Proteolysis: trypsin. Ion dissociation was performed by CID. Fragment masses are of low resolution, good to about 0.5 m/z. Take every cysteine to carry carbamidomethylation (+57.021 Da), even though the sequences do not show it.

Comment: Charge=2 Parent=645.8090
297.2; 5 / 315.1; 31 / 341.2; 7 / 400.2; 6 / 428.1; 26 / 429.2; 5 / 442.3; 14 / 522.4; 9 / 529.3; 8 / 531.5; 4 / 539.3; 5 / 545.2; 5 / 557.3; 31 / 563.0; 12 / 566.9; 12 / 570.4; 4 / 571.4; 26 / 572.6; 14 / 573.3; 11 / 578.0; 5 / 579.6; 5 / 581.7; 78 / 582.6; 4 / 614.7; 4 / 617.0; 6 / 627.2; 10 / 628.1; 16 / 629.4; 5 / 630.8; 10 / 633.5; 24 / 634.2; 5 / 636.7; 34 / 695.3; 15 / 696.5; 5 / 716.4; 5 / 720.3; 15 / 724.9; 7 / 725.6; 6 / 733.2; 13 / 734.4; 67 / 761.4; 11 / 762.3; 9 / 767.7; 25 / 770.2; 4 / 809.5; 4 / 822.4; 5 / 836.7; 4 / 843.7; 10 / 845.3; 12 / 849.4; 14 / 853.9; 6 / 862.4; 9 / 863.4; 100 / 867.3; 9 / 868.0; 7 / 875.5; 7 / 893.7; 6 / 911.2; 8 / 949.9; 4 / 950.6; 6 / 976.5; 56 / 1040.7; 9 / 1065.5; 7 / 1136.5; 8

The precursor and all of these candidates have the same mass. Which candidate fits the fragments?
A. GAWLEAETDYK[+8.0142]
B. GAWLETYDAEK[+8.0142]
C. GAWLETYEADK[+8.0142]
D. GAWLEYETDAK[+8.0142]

Candidate D.

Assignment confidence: firm, 99%
Fragment ions: 341.2 (y3) | 442.3 (y4) | 571.4 (y5) | 734.4 (y6) | 863.4 (y7) | 976.5 (y8) | 581.7 (y9++) | 315.1 (b3) | 557.3 (b5) | 720.3 (b6) | 849.4 (b7) | 950.6 (b8) | 1065.5 (b9) | 1136.5 (b10) | 716.4 (y6-H2O) | 845.3 (y7-H2O) | 297.2 (b3-H2O) | 539.3 (b5-H2O) | 400.2 (a4) | 529.3 (a5) | 636.7 (parent-H2O++)